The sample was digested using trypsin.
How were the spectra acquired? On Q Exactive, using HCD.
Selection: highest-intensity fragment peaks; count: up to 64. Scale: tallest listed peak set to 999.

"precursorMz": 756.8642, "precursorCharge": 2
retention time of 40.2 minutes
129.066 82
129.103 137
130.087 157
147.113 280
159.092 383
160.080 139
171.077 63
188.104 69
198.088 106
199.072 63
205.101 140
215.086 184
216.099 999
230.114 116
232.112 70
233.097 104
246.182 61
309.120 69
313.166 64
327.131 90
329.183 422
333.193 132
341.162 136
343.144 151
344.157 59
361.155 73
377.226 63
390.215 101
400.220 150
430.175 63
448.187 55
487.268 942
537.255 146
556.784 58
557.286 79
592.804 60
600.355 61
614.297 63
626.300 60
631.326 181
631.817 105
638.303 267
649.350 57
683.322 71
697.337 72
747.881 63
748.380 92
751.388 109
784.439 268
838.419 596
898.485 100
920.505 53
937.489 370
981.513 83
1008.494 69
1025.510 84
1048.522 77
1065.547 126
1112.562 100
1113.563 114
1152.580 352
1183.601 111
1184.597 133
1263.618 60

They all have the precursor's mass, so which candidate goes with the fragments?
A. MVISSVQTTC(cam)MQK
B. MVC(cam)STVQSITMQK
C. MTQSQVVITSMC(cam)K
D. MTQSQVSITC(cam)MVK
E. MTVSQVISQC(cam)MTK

The answer is D. The b and y ions that match come to 1 for A, 1 for B, 8 for C, 13 for D and 2 for E.

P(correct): 99%
Matched peaks: 838.419: y7; 937.489: y8; 1152.580: y10; 147.113: y1; 638.303: y5; 215.086: b2-H2O; 130.087: y1-NH3; 343.144: b3-H2O; 537.255: y4; 205.101: a2; 129.103: y1-H2O; 1065.547: y9; 751.388: y6; 631.817: y11-H2O++; 233.097: b2; 1048.522: y9-NH3; 361.155: b3; 430.175: b4-H2O; 377.226: y3; 246.182: y2; 1263.618: y11-NH3; 344.157: int(QSQ); 448.187: b4